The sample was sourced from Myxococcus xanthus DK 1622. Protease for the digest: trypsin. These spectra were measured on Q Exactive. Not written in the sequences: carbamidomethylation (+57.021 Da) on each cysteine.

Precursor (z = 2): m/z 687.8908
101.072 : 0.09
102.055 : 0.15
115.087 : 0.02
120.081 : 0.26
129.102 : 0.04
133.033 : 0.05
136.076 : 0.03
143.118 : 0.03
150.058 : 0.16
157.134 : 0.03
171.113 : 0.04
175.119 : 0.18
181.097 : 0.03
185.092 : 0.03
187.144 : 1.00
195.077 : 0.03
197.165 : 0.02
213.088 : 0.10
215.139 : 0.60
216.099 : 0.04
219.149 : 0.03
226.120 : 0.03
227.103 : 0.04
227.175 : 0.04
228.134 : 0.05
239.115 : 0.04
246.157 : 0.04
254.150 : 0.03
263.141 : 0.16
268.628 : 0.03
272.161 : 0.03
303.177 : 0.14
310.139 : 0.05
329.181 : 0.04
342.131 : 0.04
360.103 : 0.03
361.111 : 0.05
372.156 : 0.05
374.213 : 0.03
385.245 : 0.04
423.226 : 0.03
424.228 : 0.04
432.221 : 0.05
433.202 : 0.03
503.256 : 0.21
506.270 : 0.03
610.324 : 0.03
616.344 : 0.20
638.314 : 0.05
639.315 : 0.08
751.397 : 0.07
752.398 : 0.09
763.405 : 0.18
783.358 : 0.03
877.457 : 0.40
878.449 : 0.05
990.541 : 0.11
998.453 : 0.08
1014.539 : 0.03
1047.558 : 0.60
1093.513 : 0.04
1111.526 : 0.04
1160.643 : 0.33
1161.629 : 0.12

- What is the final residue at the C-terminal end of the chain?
  Arginine, written R.

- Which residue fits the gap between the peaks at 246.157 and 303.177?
  It works out to 57.020, which fits glycine (G) (residue mass 57.021).

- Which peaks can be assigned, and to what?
  175.119,y(1) +R
246.157,y(2) +A
303.177,y(3) +G
432.221,y(4) +E
503.256,y(5) +A
616.344,y(6) +L
763.405,y(7) +F
877.457,y(8) +N
990.541,y(9) +L
1047.558,y(10) +G
1160.643,y(11) +L
215.139,b(2) +TL
385.245,b(4) +LG
187.144,a(2)
143.118,internal LG-28
171.113,internal LG
227.175,internal LL
228.134,internal LN
102.055,imm E
120.081,imm F

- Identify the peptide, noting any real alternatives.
  TLLGLNFLAEGAR
Estimated probability: 99%

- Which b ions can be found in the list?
  b2 and b4.

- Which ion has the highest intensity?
  The m/z 187.144 peak is a(2), meaning the first 2 residues (TL), charge 1+, minus CO.

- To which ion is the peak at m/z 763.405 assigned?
  m/z 763.405 is identified as y(7), representing the last 7 residues (FLAEGAR), charge 1+.